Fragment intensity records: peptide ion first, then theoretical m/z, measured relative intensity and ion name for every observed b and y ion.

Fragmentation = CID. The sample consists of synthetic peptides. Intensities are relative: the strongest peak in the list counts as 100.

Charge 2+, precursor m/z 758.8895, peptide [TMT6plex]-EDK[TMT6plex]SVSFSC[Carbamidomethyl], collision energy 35
peak_mz=266.081, h=7, id=y2
peak_mz=359.213, h=11, id=b1
peak_mz=413.149, h=2, id=y3
peak_mz=459.768, h=24, id=b4++
peak_mz=474.240, h=65, id=b2
peak_mz=500.181, h=5, id=y4
peak_mz=509.303, h=36, id=b5++
peak_mz=552.819, h=46, id=b6++
peak_mz=626.353, h=71, id=b7++
peak_mz=669.869, h=100, id=b8++
peak_mz=686.281, h=1, id=y6
peak_mz=831.498, h=5, id=b3
peak_mz=918.530, h=7, id=b4
peak_mz=1017.598, h=14, id=b5
peak_mz=1043.539, h=56, id=y7
peak_mz=1104.630, h=7, id=b6
peak_mz=1158.566, h=12, id=y8
peak_mz=1251.698, h=4, id=b7
peak_mz=1338.731, h=3, id=b8

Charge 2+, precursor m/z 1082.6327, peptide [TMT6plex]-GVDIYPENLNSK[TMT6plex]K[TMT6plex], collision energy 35
peak_mz=376.276, h=4, id=y1
peak_mz=386.260, h=5, id=b2
peak_mz=501.287, h=63, id=b3
peak_mz=581.371, h=1, id=y6++
peak_mz=614.371, h=29, id=b4
peak_mz=694.419, h=8, id=y8++
peak_mz=733.534, h=5, id=y2
peak_mz=775.951, h=8, id=y9++
peak_mz=777.434, h=51, id=b5
peak_mz=820.566, h=12, id=y3
peak_mz=832.493, h=27, id=y10++
peak_mz=874.487, h=2, id=b6
peak_mz=890.006, h=5, id=y11++
peak_mz=894.998, h=7, id=b12++
peak_mz=934.609, h=11, id=y4
peak_mz=939.540, h=3, id=y12++
peak_mz=1003.530, h=25, id=b7
peak_mz=1047.693, h=8, id=y5
peak_mz=1117.573, h=5, id=b8
peak_mz=1161.736, h=14, id=y6
peak_mz=1230.657, h=5, id=b9
peak_mz=1290.778, h=3, id=y7
peak_mz=1344.700, h=3, id=b10
peak_mz=1387.831, h=100, id=y8
peak_mz=1431.732, h=1, id=b11
peak_mz=1550.894, h=34, id=y9
peak_mz=1663.978, h=39, id=y10
peak_mz=1779.005, h=7, id=y11
peak_mz=1788.990, h=5, id=b12
peak_mz=1878.074, h=2, id=y12

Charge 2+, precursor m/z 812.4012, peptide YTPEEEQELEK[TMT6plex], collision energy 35
peak_mz=376.276, h=7, id=y1
peak_mz=505.318, h=9, id=y2
peak_mz=618.402, h=7, id=y3
peak_mz=620.256, h=1, id=b5
peak_mz=680.346, h=100, id=y9++
peak_mz=730.870, h=3, id=y10++
peak_mz=747.445, h=6, id=y4
peak_mz=749.299, h=3, id=b6
peak_mz=875.504, h=4, id=y5
peak_mz=877.357, h=2, id=b7
peak_mz=1004.546, h=5, id=y6
peak_mz=1006.400, h=3, id=b8
peak_mz=1119.484, h=4, id=b9
peak_mz=1133.589, h=3, id=y7
peak_mz=1248.527, h=5, id=b10
peak_mz=1359.684, h=3, id=y9

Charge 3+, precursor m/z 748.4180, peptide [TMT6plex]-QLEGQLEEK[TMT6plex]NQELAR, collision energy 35
peak_mz=246.156, h=1, id=y2
peak_mz=358.229, h=18, id=b1
peak_mz=359.240, h=12, id=y3
peak_mz=471.313, h=11, id=b2
peak_mz=488.283, h=3, id=y4
peak_mz=544.325, h=22, id=y7++
peak_mz=600.355, h=32, id=b3
peak_mz=608.846, h=26, id=y8++
peak_mz=616.341, h=6, id=y5
peak_mz=657.377, h=6, id=b4
peak_mz=673.367, h=7, id=y9++
peak_mz=729.909, h=9, id=y10++
peak_mz=730.384, h=13, id=y6
peak_mz=757.435, h=14, id=b9++
peak_mz=785.435, h=24, id=b5
peak_mz=793.939, h=2, id=y11++
peak_mz=814.456, h=16, id=b10++
peak_mz=822.449, h=56, id=y12++
peak_mz=878.486, h=20, id=b11++
peak_mz=886.971, h=23, id=y13++
peak_mz=898.520, h=9, id=b6
peak_mz=943.513, h=100, id=y14++
peak_mz=999.549, h=30, id=b13++
peak_mz=1027.562, h=23, id=b7
peak_mz=1035.068, h=63, id=b14++
peak_mz=1087.642, h=4, id=y7
peak_mz=1156.605, h=12, id=b8
peak_mz=1216.685, h=3, id=y8
peak_mz=1345.727, h=3, id=y9
peak_mz=1458.811, h=1, id=y10

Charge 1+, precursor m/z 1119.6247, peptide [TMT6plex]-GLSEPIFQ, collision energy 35
peak_mz=400.276, h=13, id=b2
peak_mz=487.308, h=23, id=b3
peak_mz=504.282, h=7, id=y4
peak_mz=616.350, h=95, id=b4
peak_mz=633.324, h=1, id=y5
peak_mz=713.403, h=18, id=b5
peak_mz=826.487, h=63, id=b6
peak_mz=833.440, h=1, id=y7
peak_mz=973.556, h=100, id=b7

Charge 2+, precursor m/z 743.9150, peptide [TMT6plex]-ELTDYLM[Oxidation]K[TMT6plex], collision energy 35
peak_mz=359.213, h=15, id=b1
peak_mz=376.276, h=32, id=y1
peak_mz=400.233, h=2, id=y4++
peak_mz=457.746, h=3, id=y5++
peak_mz=472.297, h=14, id=b2
peak_mz=523.311, h=8, id=y2
peak_mz=564.812, h=7, id=y7++
peak_mz=573.345, h=15, id=b3
peak_mz=636.395, h=10, id=y3
peak_mz=688.371, h=100, id=b4
peak_mz=799.459, h=48, id=y4
peak_mz=851.435, h=16, id=b5
peak_mz=914.485, h=10, id=y5
peak_mz=964.519, h=15, id=b6
peak_mz=1015.533, h=9, id=y6
peak_mz=1111.554, h=13, id=b7
peak_mz=1128.617, h=12, id=y7

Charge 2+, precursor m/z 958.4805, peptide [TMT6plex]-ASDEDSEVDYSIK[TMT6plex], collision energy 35
peak_mz=301.207, h=6, id=b1
peak_mz=376.276, h=26, id=y1
peak_mz=388.239, h=5, id=b2
peak_mz=489.360, h=9, id=y2
peak_mz=503.266, h=45, id=b3
peak_mz=576.392, h=14, id=y3
peak_mz=632.309, h=10, id=b4
peak_mz=739.455, h=100, id=y4
peak_mz=747.336, h=77, id=b5
peak_mz=764.864, h=1, id=y11++
peak_mz=834.368, h=6, id=b6
peak_mz=854.482, h=21, id=y5
peak_mz=963.410, h=6, id=b7
peak_mz=1062.479, h=16, id=b8
peak_mz=1082.593, h=5, id=y7
peak_mz=1169.625, h=56, id=y8
peak_mz=1177.506, h=86, id=b9
peak_mz=1284.652, h=8, id=y9
peak_mz=1340.569, h=9, id=b10
peak_mz=1413.695, h=24, id=y10
peak_mz=1427.601, h=6, id=b11
peak_mz=1528.722, h=5, id=y11
peak_mz=1540.685, h=8, id=b12
peak_mz=1615.754, h=5, id=y12

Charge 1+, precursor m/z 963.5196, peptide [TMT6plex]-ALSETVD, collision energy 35
peak_mz=301.207, h=11, id=b1
peak_mz=414.291, h=23, id=b2
peak_mz=501.323, h=20, id=b3
peak_mz=630.366, h=59, id=b4
peak_mz=663.320, h=11, id=y6
peak_mz=731.414, h=100, id=b5
peak_mz=830.482, h=76, id=b6

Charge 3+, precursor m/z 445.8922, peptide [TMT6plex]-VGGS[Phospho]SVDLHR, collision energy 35
peak_mz=156.593, h=3, id=y2++
peak_mz=175.119, h=20, id=y1
peak_mz=213.135, h=33, id=y3++
peak_mz=270.648, h=34, id=y4++
peak_mz=312.178, h=30, id=y2
peak_mz=320.182, h=11, id=y5++
peak_mz=329.239, h=6, id=b1
peak_mz=363.698, h=41, id=y6++
peak_mz=386.260, h=7, id=b2
peak_mz=425.262, h=48, id=y3
peak_mz=475.708, h=6, id=y8++
peak_mz=540.289, h=100, id=y4
peak_mz=581.279, h=34, id=b9++
peak_mz=610.280, h=4, id=b4
peak_mz=639.357, h=7, id=y5
peak_mz=697.312, h=7, id=b5
peak_mz=796.380, h=5, id=b6
peak_mz=911.407, h=6, id=b7
peak_mz=950.409, h=1, id=y8

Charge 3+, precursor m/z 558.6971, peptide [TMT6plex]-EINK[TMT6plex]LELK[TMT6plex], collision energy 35
peak_mz=359.213, h=24, id=b1
peak_mz=376.276, h=23, id=y1
peak_mz=472.297, h=43, id=b2
peak_mz=489.360, h=48, id=y2
peak_mz=528.845, h=34, id=b5++
peak_mz=544.876, h=21, id=y5++
peak_mz=586.340, h=5, id=b3
peak_mz=593.366, h=100, id=b6++
peak_mz=601.897, h=33, id=y6++
peak_mz=618.402, h=22, id=y3
peak_mz=649.908, h=28, id=b7++
peak_mz=658.439, h=74, id=y7++
peak_mz=731.486, h=19, id=y4
peak_mz=1056.682, h=2, id=b5

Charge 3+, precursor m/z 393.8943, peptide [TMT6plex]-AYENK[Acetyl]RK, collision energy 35
peak_mz=147.113, h=1, id=y1
peak_mz=237.163, h=2, id=y3++
peak_mz=294.185, h=12, id=y4++
peak_mz=301.207, h=13, id=b1
peak_mz=303.214, h=2, id=y2
peak_mz=358.706, h=8, id=y5++
peak_mz=440.238, h=3, id=y6++
peak_mz=464.271, h=18, id=b2
peak_mz=473.319, h=100, id=y3
peak_mz=517.285, h=8, id=b6++
peak_mz=587.362, h=2, id=y4
peak_mz=593.313, h=7, id=b3

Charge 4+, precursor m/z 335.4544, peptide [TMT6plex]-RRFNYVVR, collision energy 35
peak_mz=137.597, h=1, id=y2++
peak_mz=175.119, h=17, id=y1
peak_mz=181.462, h=9, id=b2+++
peak_mz=230.485, h=4, id=b3+++
peak_mz=268.663, h=43, id=y4++
peak_mz=271.690, h=6, id=b2++
peak_mz=274.187, h=100, id=y2
peak_mz=318.515, h=4, id=y7+++
peak_mz=322.854, h=23, id=b5+++
peak_mz=325.685, h=3, id=y5++
peak_mz=345.224, h=6, id=b3++
peak_mz=355.877, h=19, id=b6+++
peak_mz=373.256, h=34, id=y3
peak_mz=386.271, h=1, id=b1
peak_mz=388.900, h=13, id=b7+++
peak_mz=399.219, h=1, id=y6++
peak_mz=402.246, h=7, id=b4++
peak_mz=477.269, h=1, id=y7++
peak_mz=483.777, h=9, id=b5++
peak_mz=533.311, h=11, id=b6++
peak_mz=536.319, h=11, id=y4
peak_mz=582.846, h=6, id=b7++
peak_mz=650.362, h=3, id=y5

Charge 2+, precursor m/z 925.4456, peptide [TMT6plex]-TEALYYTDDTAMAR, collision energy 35
peak_mz=331.218, h=9, id=b1
peak_mz=377.197, h=7, id=y3
peak_mz=448.234, h=3, id=y4
peak_mz=460.260, h=30, id=b2
peak_mz=531.298, h=52, id=b3
peak_mz=549.281, h=100, id=y5
peak_mz=603.758, h=4, id=y10++
peak_mz=644.382, h=60, id=b4
peak_mz=660.300, h=1, id=y11++
peak_mz=664.308, h=68, id=y6
peak_mz=695.819, h=1, id=y12++
peak_mz=760.340, h=6, id=y13++
peak_mz=779.335, h=19, id=y7
peak_mz=807.445, h=57, id=b5
peak_mz=880.383, h=24, id=y8
peak_mz=970.508, h=32, id=b6
peak_mz=1043.446, h=46, id=y9
peak_mz=1071.556, h=12, id=b7
peak_mz=1186.583, h=56, id=b8
peak_mz=1206.510, h=50, id=y10
peak_mz=1301.610, h=84, id=b9
peak_mz=1319.594, h=24, id=y11
peak_mz=1390.631, h=27, id=y12
peak_mz=1402.658, h=6, id=b10
peak_mz=1473.695, h=14, id=b11
peak_mz=1519.673, h=13, id=y13
peak_mz=1604.735, h=6, id=b12
peak_mz=1675.772, h=15, id=b13

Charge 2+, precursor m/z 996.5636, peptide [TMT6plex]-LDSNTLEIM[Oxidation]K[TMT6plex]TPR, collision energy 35
peak_mz=458.281, h=73, id=b2
peak_mz=545.313, h=9, id=b3
peak_mz=659.356, h=45, id=b4
peak_mz=730.477, h=18, id=y4
peak_mz=760.404, h=27, id=b5
peak_mz=767.927, h=100, id=y11++
peak_mz=825.440, h=9, id=y12++
peak_mz=860.981, h=27, id=b11++
peak_mz=873.488, h=27, id=b6
peak_mz=877.513, h=27, id=y5
peak_mz=909.508, h=9, id=b12++
peak_mz=1002.531, h=27, id=b7
peak_mz=1115.615, h=27, id=b8
peak_mz=1119.639, h=18, id=y7
peak_mz=1232.723, h=9, id=y8
peak_mz=1333.771, h=9, id=y9
peak_mz=1447.814, h=9, id=y10
peak_mz=1534.846, h=45, id=y11
peak_mz=1619.908, h=9, id=b10
peak_mz=1649.873, h=18, id=y12